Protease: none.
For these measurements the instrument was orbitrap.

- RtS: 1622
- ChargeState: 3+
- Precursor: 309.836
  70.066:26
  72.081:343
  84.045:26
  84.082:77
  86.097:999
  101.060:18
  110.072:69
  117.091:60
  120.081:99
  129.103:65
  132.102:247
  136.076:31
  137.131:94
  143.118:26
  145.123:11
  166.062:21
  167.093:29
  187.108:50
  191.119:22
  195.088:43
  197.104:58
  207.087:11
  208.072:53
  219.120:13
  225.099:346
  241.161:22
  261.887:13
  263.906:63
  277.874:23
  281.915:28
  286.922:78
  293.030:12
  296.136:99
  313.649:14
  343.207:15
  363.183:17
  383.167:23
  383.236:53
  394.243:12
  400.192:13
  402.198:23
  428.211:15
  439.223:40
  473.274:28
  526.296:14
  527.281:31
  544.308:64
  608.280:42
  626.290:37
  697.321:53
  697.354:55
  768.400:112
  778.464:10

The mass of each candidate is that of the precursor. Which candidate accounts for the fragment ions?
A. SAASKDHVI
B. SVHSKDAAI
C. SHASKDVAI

SHASKDVAI, labeled C. Matched b and y ions: 2 for A, 3 for B and 7 for C.

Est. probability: 0.99
Annotated peaks: 72.081 is Imm-V, 84.082 is Imm-K-NH3, 86.097 is Imm-L/I, 110.072 is Imm-H, 132.102 is y1, 197.104 is a2, 207.087 is b2-H2O, 225.099 is b2, 296.136 is b3, 313.649 is b6 2+, 363.183 is b7 2+, 383.167 is b4, 402.198 is internal ASKD, 608.280 is b6-H2O, 626.290 is b6